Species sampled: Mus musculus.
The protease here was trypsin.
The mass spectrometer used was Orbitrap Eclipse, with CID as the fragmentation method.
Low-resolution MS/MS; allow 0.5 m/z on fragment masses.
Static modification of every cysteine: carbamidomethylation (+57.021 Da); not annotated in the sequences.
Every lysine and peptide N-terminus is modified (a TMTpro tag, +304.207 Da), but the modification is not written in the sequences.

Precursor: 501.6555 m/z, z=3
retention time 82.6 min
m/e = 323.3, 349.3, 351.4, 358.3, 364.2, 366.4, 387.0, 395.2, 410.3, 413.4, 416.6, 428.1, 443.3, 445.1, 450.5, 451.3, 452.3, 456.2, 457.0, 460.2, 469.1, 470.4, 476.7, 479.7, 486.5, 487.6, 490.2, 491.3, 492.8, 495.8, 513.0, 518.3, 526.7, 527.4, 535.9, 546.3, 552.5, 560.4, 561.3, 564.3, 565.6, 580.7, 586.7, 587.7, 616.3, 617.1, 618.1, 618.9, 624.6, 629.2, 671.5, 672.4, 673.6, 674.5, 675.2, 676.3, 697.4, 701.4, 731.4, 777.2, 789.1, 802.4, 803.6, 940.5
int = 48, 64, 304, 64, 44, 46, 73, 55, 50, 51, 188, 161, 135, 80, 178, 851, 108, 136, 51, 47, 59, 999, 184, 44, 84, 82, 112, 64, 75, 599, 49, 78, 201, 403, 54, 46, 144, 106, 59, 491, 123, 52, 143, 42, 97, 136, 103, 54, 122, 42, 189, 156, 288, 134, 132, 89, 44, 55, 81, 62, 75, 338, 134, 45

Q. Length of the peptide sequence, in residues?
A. 8 residues long.

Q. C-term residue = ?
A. K, that is, lysine.

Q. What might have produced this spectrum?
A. ALELAHLK (0.95)

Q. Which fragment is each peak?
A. y3++ = 351.4; b4++ = 366.4; y4++ = 387.0; y5++ = 443.3; y1+ = 451.3; y1+ 13C = 452.3; b6++ = 470.4; p-H2O+++ = 495.8; b7++ = 526.7; y2+ = 564.3; y3+ = 701.4; b4+ = 731.4; b5+ = 802.4; b5+ 13C = 803.6